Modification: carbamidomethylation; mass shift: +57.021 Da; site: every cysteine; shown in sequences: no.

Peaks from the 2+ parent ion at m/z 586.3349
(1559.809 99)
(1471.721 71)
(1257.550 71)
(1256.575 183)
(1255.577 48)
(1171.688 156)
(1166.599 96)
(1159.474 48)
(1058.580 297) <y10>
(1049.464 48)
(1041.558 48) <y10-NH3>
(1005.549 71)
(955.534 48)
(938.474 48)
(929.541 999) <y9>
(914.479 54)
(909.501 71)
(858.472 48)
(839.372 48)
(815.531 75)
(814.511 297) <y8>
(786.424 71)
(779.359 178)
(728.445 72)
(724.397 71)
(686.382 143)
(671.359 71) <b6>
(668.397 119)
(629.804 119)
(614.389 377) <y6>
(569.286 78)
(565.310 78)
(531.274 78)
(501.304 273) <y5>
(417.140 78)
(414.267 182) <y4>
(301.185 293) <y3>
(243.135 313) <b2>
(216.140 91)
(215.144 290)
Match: LEDSLLSIGPK (almost certain)
Modified residues: none; Calculated monoisotopic mass: 1170.6496 Da; Mass error: +4.8 ppm; Explained intensity: 53%; Residues the ladder does not order: S4-L5, G9-K11

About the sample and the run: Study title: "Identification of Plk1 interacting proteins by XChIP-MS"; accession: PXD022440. Origin (species): Xenopus laevis. Experimental condition: material: chromatin immunoprecipitate from sperm nuclei replicated in egg extract; extract: formaldehyde cross-linked chromatin immunoprecipitation, in-gel tryptic digest. Proteolysis: trypsin. MS/MS acquired on TripleTOF 4600.